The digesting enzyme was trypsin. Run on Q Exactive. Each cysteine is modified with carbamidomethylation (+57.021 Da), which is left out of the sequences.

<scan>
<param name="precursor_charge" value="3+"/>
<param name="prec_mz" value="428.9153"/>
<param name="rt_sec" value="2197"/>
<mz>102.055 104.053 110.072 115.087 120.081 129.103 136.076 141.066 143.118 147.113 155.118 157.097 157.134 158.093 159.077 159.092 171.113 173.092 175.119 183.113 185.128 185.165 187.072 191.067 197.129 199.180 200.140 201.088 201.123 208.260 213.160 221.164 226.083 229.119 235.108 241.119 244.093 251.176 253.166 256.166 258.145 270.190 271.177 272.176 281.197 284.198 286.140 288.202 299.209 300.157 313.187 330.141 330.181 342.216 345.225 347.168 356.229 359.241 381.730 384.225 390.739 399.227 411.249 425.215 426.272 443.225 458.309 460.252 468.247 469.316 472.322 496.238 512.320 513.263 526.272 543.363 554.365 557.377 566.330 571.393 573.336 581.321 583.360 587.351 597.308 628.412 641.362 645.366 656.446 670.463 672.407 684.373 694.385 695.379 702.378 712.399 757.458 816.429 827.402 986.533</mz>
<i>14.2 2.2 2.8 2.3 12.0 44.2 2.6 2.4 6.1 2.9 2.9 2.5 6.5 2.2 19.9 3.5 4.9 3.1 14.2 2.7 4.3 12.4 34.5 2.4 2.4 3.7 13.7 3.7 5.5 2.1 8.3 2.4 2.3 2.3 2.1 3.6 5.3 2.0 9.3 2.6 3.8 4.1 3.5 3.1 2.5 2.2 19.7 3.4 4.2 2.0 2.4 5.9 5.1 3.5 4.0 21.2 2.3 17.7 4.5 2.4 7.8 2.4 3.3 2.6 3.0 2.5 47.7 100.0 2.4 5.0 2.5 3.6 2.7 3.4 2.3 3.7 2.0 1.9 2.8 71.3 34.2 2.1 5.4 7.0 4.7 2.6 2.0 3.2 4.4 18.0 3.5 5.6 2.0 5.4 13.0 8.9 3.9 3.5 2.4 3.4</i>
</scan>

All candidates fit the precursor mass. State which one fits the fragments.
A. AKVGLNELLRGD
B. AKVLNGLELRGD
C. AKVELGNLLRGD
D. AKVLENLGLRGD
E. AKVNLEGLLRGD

Option A, AKVGLNELLRGD. Count the b and y ions that match: 13 for A, 8 for B, 8 for C, 6 for D and 8 for E.

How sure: 99%
Fragment annotation: 102.055 is Imm-E | 183.113 is b2-NH3 | 191.067 is y2 | 200.140 is b2 | 281.197 is b3-H2O | 299.209 is b3 | 330.141 is y3-NH3 | 347.168 is y3 | 356.229 is b4 | 384.225 is VGLN internal | 443.225 is y4-NH3 | 460.252 is y4 | 469.316 is b5 | 512.320 is ELLR internal | 566.330 is b6-NH3 | 573.336 is y5 | 583.360 is b6 | 684.373 is y6-H2O | 694.385 is b7-H2O | 695.379 is b7-NH3 | 702.378 is y6 | 712.399 is b7 | 816.429 is y7 | 986.533 is y9